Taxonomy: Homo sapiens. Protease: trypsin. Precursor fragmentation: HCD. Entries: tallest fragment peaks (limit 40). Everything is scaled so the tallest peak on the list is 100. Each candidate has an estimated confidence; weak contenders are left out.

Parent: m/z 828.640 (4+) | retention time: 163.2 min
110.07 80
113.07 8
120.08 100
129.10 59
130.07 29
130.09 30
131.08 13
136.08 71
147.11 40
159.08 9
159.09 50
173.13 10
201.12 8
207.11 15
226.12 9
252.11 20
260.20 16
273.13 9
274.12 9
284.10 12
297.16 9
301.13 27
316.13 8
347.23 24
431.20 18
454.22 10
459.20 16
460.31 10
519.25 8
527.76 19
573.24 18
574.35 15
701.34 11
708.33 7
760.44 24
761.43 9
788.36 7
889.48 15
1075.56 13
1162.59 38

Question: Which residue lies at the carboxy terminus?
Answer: K (lysine).

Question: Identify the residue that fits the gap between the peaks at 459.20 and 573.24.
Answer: Spacing 114.04 -> asparagine (N), residue mass 114.04.

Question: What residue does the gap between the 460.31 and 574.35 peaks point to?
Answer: The step is 114.04; asparagine (N) has residue mass 114.04 and matches it.

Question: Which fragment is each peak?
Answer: 147.11 [y1 +K] | 260.20 [y2 +I] | 347.23 [y3 +S] | 460.31 [y4 +L] | 574.35 [y5 +N] | 760.44 [y6 +W] | 889.48 [y7 +E] | 1075.56 [y8 +W] | 1162.59 [y9 +S] | 159.08 [b2 +GT] | 459.20 [b4 +YH] | 573.24 [b5 +N] | 701.34 [b6 +K] | 788.36 [b7 +S] | 129.10 [y1-H2O] | 130.09 [y1-NH3] | 131.08 [a2] | 431.20 [a4] | 173.13 [internal LS-CO] | 201.12 [internal LS] | 252.11 [internal HN] | 273.13 [internal YH-CO] | 274.12 [internal SW] | 301.13 [internal YH] | 316.13 [internal WE] | 110.07 [Imm-H] | 120.08 [Imm-F] | 136.08 [Imm-Y] | 159.09 [Imm-W]

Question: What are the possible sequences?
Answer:
1. GTYHNKSFFTDDDKQDHLSWEWNLSIK	firm, 99%

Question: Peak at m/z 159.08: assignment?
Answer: m/z 159.08 is labelled b2, which refers to the first 2 residues (GT), charge 1+.

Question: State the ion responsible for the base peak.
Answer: m/z 120.08 is Imm-F: the immonium ion of phenylalanine.

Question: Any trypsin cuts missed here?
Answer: The enzyme failed to cut after K6 and K14, giving a count of 2.